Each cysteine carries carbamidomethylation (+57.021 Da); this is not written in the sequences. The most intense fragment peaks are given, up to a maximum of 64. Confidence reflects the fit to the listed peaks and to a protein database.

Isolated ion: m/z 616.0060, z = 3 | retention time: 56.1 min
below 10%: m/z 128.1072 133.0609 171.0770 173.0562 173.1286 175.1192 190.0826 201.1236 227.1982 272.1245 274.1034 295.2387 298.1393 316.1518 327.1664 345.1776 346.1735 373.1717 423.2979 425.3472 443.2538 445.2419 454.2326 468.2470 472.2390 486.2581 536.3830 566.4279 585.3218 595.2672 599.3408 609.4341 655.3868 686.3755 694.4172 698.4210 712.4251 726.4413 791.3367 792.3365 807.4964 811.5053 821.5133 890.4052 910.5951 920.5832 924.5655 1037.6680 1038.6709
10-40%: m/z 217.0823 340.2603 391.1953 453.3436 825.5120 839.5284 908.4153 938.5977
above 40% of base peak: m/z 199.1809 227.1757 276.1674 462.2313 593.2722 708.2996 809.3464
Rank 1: ILLILTDGVVTDMADTR
Estimated confidence: 0.99
PTMs: none; Precursor error: +2.4 ppm; Intensity explained: 84%; Protein: Copine-7 (CPNE7, Q9UBL6); Position in protein: 513-529; Species: Homo sapiens; Measured neutral mass: 1844.996 Da; Order not fixed by the main ion series: T6-G8
What each peak is: 173.0562 internal DG, 173.1286 internal VT-CO, 175.1192 y1+, 199.1809 a2+, 201.1236 internal VT, 217.0823 internal TD, 227.1757 b2+, 272.1245 internal DGV, 274.1034 internal TDG, 276.1674 y2+, 298.1393 internal VTD-H2O, 316.1518 internal VTD, 340.2603 b3+, 373.1717 internal TDGV, 391.1953 y3+, 425.3472 a4+, 443.2538 internal ILTD, 453.3436 b4+, 462.2313 y4+, 566.4279 b5+, 593.2722 y5+, 708.2996 y6+, 791.3367 y7-H2O+, 809.3464 y7+, 821.5133 b8-H2O+, 839.5284 b8+, 890.4052 y8-H2O+, 908.4153 y8+, 910.5951 a9+, 920.5832 b9-H2O+, 938.5977 b9+, 1037.6680 b10+, 1038.6709 b10+ 13C

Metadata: The sample was sourced from Homo sapiens. Ion dissociation was performed by HCD.